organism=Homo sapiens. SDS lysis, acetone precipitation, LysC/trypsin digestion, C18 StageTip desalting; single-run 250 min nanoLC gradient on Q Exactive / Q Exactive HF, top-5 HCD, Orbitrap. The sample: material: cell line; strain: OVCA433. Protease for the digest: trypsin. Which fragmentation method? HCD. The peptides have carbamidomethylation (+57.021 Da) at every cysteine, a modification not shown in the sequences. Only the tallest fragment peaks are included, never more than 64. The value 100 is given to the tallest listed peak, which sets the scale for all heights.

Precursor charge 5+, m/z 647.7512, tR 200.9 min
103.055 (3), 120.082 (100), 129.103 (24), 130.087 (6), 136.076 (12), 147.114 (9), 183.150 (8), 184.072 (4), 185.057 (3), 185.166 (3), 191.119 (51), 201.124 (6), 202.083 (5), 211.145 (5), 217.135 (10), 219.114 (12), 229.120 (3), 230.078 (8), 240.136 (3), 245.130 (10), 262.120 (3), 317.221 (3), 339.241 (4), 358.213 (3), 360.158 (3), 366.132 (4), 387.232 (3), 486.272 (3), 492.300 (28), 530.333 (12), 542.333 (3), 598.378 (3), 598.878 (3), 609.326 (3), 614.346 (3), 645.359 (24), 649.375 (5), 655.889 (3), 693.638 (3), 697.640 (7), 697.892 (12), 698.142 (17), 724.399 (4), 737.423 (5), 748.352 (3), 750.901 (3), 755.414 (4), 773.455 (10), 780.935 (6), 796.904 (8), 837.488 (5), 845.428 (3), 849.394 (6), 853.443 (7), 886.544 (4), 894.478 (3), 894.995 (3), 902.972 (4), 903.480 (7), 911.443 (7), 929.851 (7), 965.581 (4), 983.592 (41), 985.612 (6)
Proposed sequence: AFNDPFIQKEKENLSYDLVPLKN[Deamidated]GGVGIK, probability 99%
Modifications: deamidation on N23; Formula: C148H232N36O45; Calculated monoisotopic mass: 3233.6972 Da; Precursor error: +6.9 ppm; Intensity explained: 76%; Protein: Heat shock protein 105 kDa (HSPH1, Q92598); Taxon: Homo sapiens; Measured neutral mass: 3233.720 Da
Fragment matches: immonium F = 120.08; a2 = 191.12; y10 = 983.59; y10^2+ = 492.30; y7 = 645.36; y1-H2O = 129.10; y6 = 530.33; b2 = 219.11; immonium Y = 136.08; PF-CO internal = 217.14; y8 = 773.46; PF internal = 245.13; y1 = 147.11; PL-CO internal = 183.15; ND internal = 230.08; y25^3+ = 929.85; LS internal = 201.12; y15^2+ = 780.94; y1-NH3 = 130.09; y16^2+ = 837.49; y14^2+ = 737.42; ND-CO internal = 202.08; PL internal = 211.15; y9 = 886.54; SYD internal = 366.13; PLK internal = 339.24; PFI internal = 358.21; DPF internal = 360.16; y13^2+ = 655.89; y12^2+ M+1 = 598.88; DL internal = 229.12; y8^2+ = 387.23; PFIQ internal = 486.27; y3 = 317.22; FN internal = 262.12; y12^2+ = 598.38